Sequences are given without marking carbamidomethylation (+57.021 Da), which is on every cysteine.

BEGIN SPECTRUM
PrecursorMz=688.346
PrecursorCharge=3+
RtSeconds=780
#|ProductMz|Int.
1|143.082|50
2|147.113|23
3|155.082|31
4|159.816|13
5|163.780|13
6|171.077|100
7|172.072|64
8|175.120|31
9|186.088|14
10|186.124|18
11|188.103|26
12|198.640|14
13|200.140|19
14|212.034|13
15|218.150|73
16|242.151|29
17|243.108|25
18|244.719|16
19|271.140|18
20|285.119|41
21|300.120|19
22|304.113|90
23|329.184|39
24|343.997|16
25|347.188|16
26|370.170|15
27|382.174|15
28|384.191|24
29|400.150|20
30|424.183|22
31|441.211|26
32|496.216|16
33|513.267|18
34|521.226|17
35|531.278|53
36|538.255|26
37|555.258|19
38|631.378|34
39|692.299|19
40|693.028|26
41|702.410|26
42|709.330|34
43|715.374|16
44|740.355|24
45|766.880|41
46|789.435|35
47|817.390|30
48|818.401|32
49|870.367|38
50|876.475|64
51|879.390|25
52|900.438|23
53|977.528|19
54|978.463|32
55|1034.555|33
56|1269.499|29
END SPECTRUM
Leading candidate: KAETTPSGQEGTSSAGKVEAK
Assignment confidence: near certain, 99%
Elemental formula: C84H143N25O35
Theoretical neutral mass: 2062.0178 Da
Matched intensity: 35%
Bond coverage: 15 of 20
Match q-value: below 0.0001
Protein's organism: Bos taurus
Observed mass: 2062.016 Da
Order taken from the database: K1-A2, P6-S7, G8-Q9, G16-V18
Fragment assignments: 147.113: y1 | 218.150: y2 | 347.188: y3 | 631.378: y6 | 702.410: y7 | 789.435: y8 | 876.475: y9 | 977.528: y10 | 1034.555: y11 | 766.880: y16^2 | 817.390: y17^2 | 200.140: b2 | 329.184: b3 | 531.278: b5 | 715.374: b7 | 900.438: b9 | 513.267: b5-H2O | 370.170: internal-PSGQ

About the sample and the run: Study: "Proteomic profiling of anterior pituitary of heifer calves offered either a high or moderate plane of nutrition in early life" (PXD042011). Sample species: Bos taurus. Experimental condition: material: anterior pituitary; time: 21 weeks of age. The protein sample was treated with trypsin for digestion. Precursors were fragmented using HCD; instrument: Q Exactive HF.